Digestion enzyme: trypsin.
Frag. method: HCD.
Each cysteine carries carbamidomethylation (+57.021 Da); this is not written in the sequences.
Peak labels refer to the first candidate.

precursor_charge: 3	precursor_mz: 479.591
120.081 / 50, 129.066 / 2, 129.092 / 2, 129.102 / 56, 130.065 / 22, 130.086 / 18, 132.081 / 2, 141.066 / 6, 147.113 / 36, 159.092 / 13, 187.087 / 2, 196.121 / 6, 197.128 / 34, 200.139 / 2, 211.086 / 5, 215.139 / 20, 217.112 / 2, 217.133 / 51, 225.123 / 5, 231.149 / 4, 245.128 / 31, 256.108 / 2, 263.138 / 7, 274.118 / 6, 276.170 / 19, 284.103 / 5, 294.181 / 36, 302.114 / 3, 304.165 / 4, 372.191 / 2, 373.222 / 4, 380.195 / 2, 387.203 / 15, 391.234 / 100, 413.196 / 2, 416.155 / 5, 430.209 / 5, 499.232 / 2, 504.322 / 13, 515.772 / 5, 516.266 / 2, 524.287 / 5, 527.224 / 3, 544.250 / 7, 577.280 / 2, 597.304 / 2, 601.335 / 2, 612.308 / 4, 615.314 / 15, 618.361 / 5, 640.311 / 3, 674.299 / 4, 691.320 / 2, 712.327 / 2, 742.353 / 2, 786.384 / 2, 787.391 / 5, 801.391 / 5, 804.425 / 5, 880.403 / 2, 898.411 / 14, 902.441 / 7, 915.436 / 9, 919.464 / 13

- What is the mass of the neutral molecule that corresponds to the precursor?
  Mass (neutral) 1435.751 Da, computed as (m/z − 1.00728) × 3.

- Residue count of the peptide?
  11 residues.

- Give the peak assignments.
  147.113 -> y1 | 294.181 -> y2 | 391.234 -> y3 | 196.121 -> y3(2+) | 504.322 -> y4 | 618.361 -> y5 | 919.464 -> y7 | 524.287 -> y8(2+) | 129.102 -> y1-18 | 130.086 -> y1-17 | 276.170 -> y2-18 | 373.222 -> y3-18 | 601.335 -> y5-17 | 902.441 -> y7-17 | 515.772 -> y8-17(2+) | 225.123 -> b2-18 | 372.191 -> b3-18 | 615.314 -> b5-18 | 801.391 -> b6-18 | 915.436 -> b7-18 | 215.139 -> a2 | 217.133 -> int PF-28 | 245.128 -> int PF | 274.118 -> int DW-28 | 302.114 -> int DW | 416.155 -> int DWN | 430.209 -> int KDW | 544.250 -> int KDWN | 577.280 -> int FKDW | 120.081 -> immonium F | 159.092 -> immonium W

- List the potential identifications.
  ELFKDWNIPFK
Conf.: 99%

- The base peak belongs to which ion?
  The peak at m/z 391.234 is the ion y3, which here means the last 3 residues (PFK), charge 1+.